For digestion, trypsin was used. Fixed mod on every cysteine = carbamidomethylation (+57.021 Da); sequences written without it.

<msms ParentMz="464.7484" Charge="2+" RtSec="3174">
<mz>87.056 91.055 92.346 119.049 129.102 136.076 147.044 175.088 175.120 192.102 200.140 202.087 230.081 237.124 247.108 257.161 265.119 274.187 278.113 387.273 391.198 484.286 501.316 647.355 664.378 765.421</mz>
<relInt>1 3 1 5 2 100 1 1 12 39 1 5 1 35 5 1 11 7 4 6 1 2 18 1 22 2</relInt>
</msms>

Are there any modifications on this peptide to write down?
None to report.

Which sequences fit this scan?
YTYNIVR
Probability: 0.99
Other contenders: none found

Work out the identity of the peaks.
87.056,imm. N
136.076,imm. Y
175.120,y1
237.124,a2
247.108,b2-H2O
257.161,y2-NH3
265.119,b2
274.187,y2
278.113,int. YN
387.273,y3
391.198,int. YNI
484.286,y4-NH3
501.316,y4
647.355,y5-NH3
664.378,y5
765.421,y6

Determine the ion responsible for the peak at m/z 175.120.
m/z 175.120, ion y1, the last residue (R), charge 1+.